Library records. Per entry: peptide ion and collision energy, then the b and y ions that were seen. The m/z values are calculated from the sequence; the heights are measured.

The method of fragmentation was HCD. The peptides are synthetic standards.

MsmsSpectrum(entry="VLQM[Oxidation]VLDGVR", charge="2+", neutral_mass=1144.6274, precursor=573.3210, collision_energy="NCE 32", peaks=[(175.12, 223, "y1"), (213.16, 397, "b2"), (274.19, 28, "y2"), (329.70, 25, "y6++"), (331.21, 890, "y3"), (341.22, 252, "b3"), (403.22, 34, "y7++"), (446.24, 639, "y4"), (467.24, 325, "y8++"), (488.25, 207, "b4"), (523.79, 231, "y9++"), (559.32, 999, "y5"), (587.32, 41, "b5"), (658.39, 872, "y6"), (805.42, 999, "y7"), (815.43, 9, "b7"), (872.45, 7, "b8"), (933.48, 739, "y8"), (1046.57, 96, "y9")])

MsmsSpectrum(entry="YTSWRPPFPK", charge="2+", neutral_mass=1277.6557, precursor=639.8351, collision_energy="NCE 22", peaks=[(244.17, 944, "y2"), (265.12, 408, "b2"), (352.15, 40, "b3"), (464.26, 48, "y7++"), (507.78, 426, "y8++"), (518.26, 50, "b8++"), (558.30, 311, "y9++"), (566.78, 145, "b9++"), (585.34, 375, "y5"), (694.33, 307, "b5"), (741.44, 135, "y6"), (927.52, 204, "y7"), (1014.55, 850, "y8"), (1035.50, 999, "b8"), (1115.60, 88, "y9")])

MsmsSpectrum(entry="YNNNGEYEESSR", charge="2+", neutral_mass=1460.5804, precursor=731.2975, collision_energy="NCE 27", peaks=[(175.12, 60, "y1"), (262.15, 127, "y2"), (278.11, 699, "b2"), (349.18, 377, "y3"), (385.67, 5, "y6++"), (392.16, 162, "b3"), (478.23, 448, "y4"), (506.20, 146, "b4"), (535.72, 30, "y9++"), (563.22, 42, "b5"), (592.74, 148, "y10++"), (607.27, 546, "y5"), (649.77, 147, "y11++"), (692.26, 55, "b6"), (770.33, 999, "y6"), (855.33, 12, "b7"), (899.37, 266, "y7"), (956.40, 848, "y8"), (984.37, 15, "b8"), (1070.44, 434, "y9"), (1113.41, 12, "b9"), (1184.48, 662, "y10"), (1200.44, 6, "b10"), (1298.52, 69, "y11")])

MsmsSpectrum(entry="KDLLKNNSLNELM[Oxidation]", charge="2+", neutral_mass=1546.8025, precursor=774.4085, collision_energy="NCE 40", peaks=[(166.05, 999, "y1"), (244.13, 243, "b2"), (279.14, 356, "y2"), (357.21, 223, "b3"), (457.26, 19, "b8++"), (470.30, 166, "b4"), (570.82, 22, "b10++"), (598.39, 69, "b5"), (635.34, 13, "b11++"), (826.48, 25, "b7"), (913.51, 34, "b8"), (1026.59, 25, "b9"), (1140.64, 16, "b10")])

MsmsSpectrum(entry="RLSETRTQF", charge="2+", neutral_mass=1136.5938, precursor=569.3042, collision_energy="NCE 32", peaks=[(166.09, 225, "y1"), (270.19, 124, "b2"), (294.14, 82, "y2"), (357.22, 115, "b3"), (372.21, 448, "b6++"), (422.74, 263, "b7++"), (486.27, 939, "b4"), (486.76, 615, "b8++"), (587.31, 232, "b5"), (652.34, 999, "y5"), (868.42, 678, "y7"), (981.50, 807, "y8")])

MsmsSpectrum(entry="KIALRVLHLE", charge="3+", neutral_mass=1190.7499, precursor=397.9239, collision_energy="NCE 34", peaks=[(148.06, 922, "y1"), (242.19, 32, "b2"), (261.14, 999, "y2"), (291.71, 18, "b5++"), (383.73, 35, "y6++"), (397.78, 117, "b7++"), (398.20, 280, "y3"), (426.31, 20, "b4"), (466.31, 766, "b8++"), (475.79, 674, "y8++"), (511.29, 43, "y4"), (522.86, 20, "b9++"), (532.33, 739, "y9++"), (582.41, 56, "b5"), (610.36, 51, "y5"), (681.48, 57, "b6"), (794.56, 185, "b7"), (879.54, 108, "y7"), (931.62, 28, "b8"), (950.58, 153, "y8")])

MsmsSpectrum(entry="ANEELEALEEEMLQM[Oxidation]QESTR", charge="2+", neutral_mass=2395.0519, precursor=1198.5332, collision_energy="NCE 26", peaks=[(175.12, 249, "y1"), (363.20, 214, "y3"), (444.17, 240, "b4"), (492.24, 219, "y4"), (620.30, 223, "y5"), (757.34, 235, "b7"), (767.34, 527, "y6"), (870.42, 209, "b8"), (895.39, 659, "y7"), (999.46, 219, "b9"), (1008.48, 604, "y8"), (1139.52, 773, "y9"), (1257.55, 194, "b11"), (1268.56, 533, "y10"), (1397.60, 770, "y11"), (1526.65, 999, "y12"), (1639.73, 584, "y13"), (1710.77, 261, "y14"), (1839.81, 236, "y15")])

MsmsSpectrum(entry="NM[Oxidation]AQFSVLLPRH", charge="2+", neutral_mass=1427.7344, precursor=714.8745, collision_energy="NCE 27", peaks=[(156.08, 80, "y1"), (262.09, 450, "b2"), (333.12, 206, "b3"), (409.23, 999, "y3"), (461.18, 201, "b4"), (522.31, 330, "y4"), (608.25, 78, "b5"), (635.40, 308, "y5"), (821.50, 407, "y7"), (907.43, 63, "b8"), (968.57, 465, "y8"), (1020.52, 156, "b9"), (1096.63, 256, "y9"), (1167.66, 373, "y10"), (1273.67, 45, "b11")])

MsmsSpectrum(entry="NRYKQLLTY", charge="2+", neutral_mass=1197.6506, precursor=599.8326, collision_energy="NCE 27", peaks=[(182.08, 167, "y1"), (271.15, 133, "b2"), (283.13, 999, "y2"), (345.69, 27, "b5++"), (396.21, 201, "y3"), (402.23, 352, "b6++"), (434.21, 106, "b3"), (458.77, 790, "b7++"), (509.30, 870, "b8++"), (509.30, 870, "y4"), (562.31, 221, "b4"), (637.36, 44, "y5"), (690.37, 279, "b5"), (765.45, 12, "y6"), (803.45, 468, "b6"), (916.54, 894, "b7"), (928.51, 34, "y7"), (1017.58, 22, "b8")])

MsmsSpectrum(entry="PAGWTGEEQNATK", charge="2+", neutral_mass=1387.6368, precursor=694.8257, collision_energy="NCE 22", peaks=[(147.11, 119, "y1"), (169.10, 416, "b2"), (226.12, 259, "b3"), (248.16, 199, "y2"), (412.20, 632, "b4"), (433.24, 119, "y4"), (513.25, 213, "b5"), (610.78, 160, "y11++"), (690.34, 350, "y6"), (876.41, 672, "y8"), (977.45, 999, "y9"), (1141.49, 139, "b11"), (1163.53, 167, "y10"), (1220.55, 709, "y11")])

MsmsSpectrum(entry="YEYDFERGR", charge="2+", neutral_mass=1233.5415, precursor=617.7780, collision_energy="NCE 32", peaks=[(175.12, 224, "y1"), (232.14, 134, "y2"), (293.11, 392, "b2"), (332.68, 999, "y5++"), (388.24, 93, "y3"), (390.19, 70, "y6++"), (471.73, 637, "y7++"), (536.25, 132, "y8++"), (571.20, 53, "b4"), (664.35, 108, "y5"), (779.38, 92, "y6"), (942.44, 118, "y7")])